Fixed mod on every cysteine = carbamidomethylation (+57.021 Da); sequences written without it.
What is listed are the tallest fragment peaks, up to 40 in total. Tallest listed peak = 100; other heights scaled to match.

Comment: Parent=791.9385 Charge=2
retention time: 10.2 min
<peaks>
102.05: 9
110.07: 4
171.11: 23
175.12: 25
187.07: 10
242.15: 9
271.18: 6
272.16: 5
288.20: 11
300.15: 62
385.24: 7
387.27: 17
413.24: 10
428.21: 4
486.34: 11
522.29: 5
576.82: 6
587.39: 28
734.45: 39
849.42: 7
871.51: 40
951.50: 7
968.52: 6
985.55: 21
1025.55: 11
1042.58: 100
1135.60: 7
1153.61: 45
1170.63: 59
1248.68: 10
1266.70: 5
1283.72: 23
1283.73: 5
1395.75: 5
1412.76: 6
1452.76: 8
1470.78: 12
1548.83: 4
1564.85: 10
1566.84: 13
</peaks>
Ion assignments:
| m/z | ion |
|---|---|
| 102.05 | E immonium |
| 110.07 | H immonium |
| 171.11 | b2 |
| 175.12 | y1 |
| 187.07 | internal-GE |
| 242.15 | internal-LQ |
| 271.18 | y2-17 |
| 272.16 | a3 |
| 288.20 | y2 |
| 300.15 | b3 |
| 385.24 | a4 |
| 387.27 | y3 |
| 413.24 | b4 |
| 428.21 | internal-GELQ |
| 486.34 | y4 |
| 576.82 | y10-18(2+) |
| 587.39 | y5 |
| 734.45 | y6 |
| 849.42 | b8 |
| 871.51 | y7 |
| 985.55 | y8 |
| 1025.55 | y9-17 |
| 1042.58 | y9 |
| 1153.61 | y10-17 |
| 1170.63 | y10 |
| 1266.70 | y11-17 |
| 1283.72 | y11 |
| 1412.76 | y12 |
| 1452.76 | y13-17 |
Peptide matches:
1) LGELQGNHFTVVLR [99%]
Mods: none
Molecular formula: C71H115N21O20
Measured neutral mass: 1581.862 Da

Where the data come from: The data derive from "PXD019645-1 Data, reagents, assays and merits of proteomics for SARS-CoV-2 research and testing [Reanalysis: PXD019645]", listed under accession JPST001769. Cell line proteomes, likely fractionated for deep coverage and in part stable isotope labelled; LC-MS/MS on Orbitrap Fusion Lumos; reprocessed with MaxQuant. Cleaved with trypsin. Acquisition instrument: Orbitrap Fusion Lumos.